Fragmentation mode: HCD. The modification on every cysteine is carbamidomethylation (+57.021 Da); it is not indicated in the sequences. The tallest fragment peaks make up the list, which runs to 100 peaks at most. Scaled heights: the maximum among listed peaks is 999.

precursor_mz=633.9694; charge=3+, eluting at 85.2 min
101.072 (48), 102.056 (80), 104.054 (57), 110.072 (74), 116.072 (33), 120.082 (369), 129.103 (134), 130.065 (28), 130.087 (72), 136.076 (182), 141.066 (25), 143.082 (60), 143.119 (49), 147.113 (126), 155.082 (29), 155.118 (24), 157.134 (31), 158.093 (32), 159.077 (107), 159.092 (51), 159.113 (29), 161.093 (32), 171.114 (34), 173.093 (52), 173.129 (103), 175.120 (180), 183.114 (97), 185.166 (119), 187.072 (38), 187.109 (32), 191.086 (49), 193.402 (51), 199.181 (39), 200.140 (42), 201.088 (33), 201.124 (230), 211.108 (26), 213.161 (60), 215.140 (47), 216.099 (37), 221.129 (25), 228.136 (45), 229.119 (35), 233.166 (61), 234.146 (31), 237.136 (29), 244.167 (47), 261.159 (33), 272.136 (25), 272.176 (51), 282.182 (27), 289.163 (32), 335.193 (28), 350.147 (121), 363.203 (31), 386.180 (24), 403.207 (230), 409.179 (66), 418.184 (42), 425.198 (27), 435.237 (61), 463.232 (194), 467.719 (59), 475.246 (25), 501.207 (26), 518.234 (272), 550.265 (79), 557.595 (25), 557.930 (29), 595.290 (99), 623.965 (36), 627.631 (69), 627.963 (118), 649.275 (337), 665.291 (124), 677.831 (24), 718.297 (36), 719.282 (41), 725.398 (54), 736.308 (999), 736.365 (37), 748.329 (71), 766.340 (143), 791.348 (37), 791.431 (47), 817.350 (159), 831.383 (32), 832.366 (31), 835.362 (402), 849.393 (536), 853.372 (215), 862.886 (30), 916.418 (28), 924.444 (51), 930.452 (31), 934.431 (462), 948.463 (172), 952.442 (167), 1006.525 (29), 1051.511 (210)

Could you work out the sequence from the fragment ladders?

Precursor m/z 633.9694, charge 3+, neutral mass 1898.886 Da.

From a start of water plus a proton (19.018), the y ions read from the C-terminal end:
y1 175.120: +156.102 = R
y2 289.163: +114.043 = N
y3 403.207: +114.044 = N
y4 518.234: +115.027 = D
y5 649.275: +131.041 = M
y6 736.308: +87.033 = S
y7 849.393: +113.085 = L/I
y8 948.463: +99.070 = V
Subtract the last y ion from the whole peptide (MH+): 951.43 = residues not identified by this step

b ions in order from the N-terminus, measured from a proton (1.007):
b ion 350.147: +349.140 = maybe W + Y; order not shown
b ion 463.232: +113.085 = L/I
b ion 550.265: +87.033 = S
b ion 665.291: +115.026 = D
b ion 766.340: +101.049 = T
b ion 853.372: +87.032 = S
b ion 952.442: +99.070 = V
b ion 1051.511: +99.069 = V

What the steps support is <349.140>LSDTSVVLSMDNNR; they leave the rest open. Read L as L or I.

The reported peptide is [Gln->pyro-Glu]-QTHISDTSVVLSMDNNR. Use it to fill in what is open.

The gap of 349.140 is [Gln->pyro-Glu]-QTH, calculated 349.139.
Total: 1898.879 Da calculated, 1898.886 Da from the precursor.

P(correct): 99%
Ion assignments:
101.072	Q immonium
104.054	M immonium
110.072	H immonium
158.093	y1-NH3
159.113	int(SV-CO)
173.129	int(IS-CO)
175.120	y1
183.114	int(IS-H2O)
185.166	int(VL-CO)
187.109	int(SV)
201.124	int(IS)
213.161	int(VL)
272.136	y2-NH3
289.163	y2
350.147	b3
386.180	y3-NH3
403.207	y3
418.184	b8-H2O++
425.198	y7++
435.237	a4
463.232	b4
467.719	b9-H2O++
501.207	y4-NH3
518.234	y4
550.265	b5
627.963	precursor-H2O+++
649.275	y5
665.291	b6
718.297	y6-H2O
719.282	y6-NH3
736.308	y6
748.329	b7-H2O
766.340	b7
831.383	y7-H2O
832.366	y7-NH3
835.362	b8-H2O
849.393	y7
853.372	b8
924.444	a9
930.452	y8-H2O
934.431	b9-H2O
948.463	y8
952.442	b9
1051.511	b10